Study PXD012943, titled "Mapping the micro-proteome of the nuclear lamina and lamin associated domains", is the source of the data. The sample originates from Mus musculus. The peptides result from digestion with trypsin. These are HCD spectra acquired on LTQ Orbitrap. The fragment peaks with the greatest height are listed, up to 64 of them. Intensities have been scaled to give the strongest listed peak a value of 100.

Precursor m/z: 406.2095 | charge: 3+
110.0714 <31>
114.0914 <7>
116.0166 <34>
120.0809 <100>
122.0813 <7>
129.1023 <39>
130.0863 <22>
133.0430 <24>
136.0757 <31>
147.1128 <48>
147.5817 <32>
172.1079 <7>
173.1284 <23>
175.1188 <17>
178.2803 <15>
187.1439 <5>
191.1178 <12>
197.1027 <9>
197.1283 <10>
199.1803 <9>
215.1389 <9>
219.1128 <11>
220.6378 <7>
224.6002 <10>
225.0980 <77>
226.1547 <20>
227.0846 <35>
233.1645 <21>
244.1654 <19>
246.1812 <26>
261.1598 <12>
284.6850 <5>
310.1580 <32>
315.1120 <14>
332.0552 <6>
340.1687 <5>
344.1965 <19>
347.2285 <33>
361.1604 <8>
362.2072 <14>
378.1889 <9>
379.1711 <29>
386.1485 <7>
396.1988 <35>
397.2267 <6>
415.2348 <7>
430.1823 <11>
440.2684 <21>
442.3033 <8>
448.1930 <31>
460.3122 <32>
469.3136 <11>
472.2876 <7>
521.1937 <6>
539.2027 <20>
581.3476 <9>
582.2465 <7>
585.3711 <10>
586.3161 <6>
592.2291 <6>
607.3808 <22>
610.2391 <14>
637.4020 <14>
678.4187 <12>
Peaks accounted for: 147.1128 (y1 +K) | 246.1812 (y2 +V) | 347.2285 (y3 +T) | 460.3122 (y4 +L) | 607.3808 (y5 +F) | 678.4187 (y6 +A) | 225.0980 (b2 +HS) | 379.1711 (b4 +PG) | 539.2027 (b5 +C(cam)) | 610.2391 (b6 +A) | 129.1023 (y1-H2O) | 130.0863 (y1-NH3) | 442.3033 (y4-H2O) | 361.1604 (b4-H2O) | 521.1937 (b5-H2O) | 592.2291 (b6-H2O) | 197.1027 (a2) | 582.2465 (a6) | 187.1439 (int. LT-CO) | 191.1178 (int. AF-CO) | 197.1283 (int. LT-H2O) | 215.1389 (int. LT) | 219.1128 (int. AF) | 233.1645 (int. FL-CO) | 261.1598 (int. FL) | 315.1120 (int. PGC(cam)) | 344.1965 (int. FLT-H2O) | 362.2072 (int. FLT) | 386.1485 (int. PGC(cam)A) | 110.0714 (immonium H) | 120.0809 (immonium F) | 133.0430 (immonium C(cam))
Putative peptide: HSPGC(cam)AFLTVK
Estimated confidence: firm, 99%
Mods: carbamidomethylation on C5 | Theoretical neutral mass: 1215.6070 Da | Share of listed intensity explained: 59% | Bonds covered: 8 of 10 | Source protein: Baculoviral IAP repeat-containing protein 5 (Birc5, O70201) | Protein positions: 80-90 | Species: Mus musculus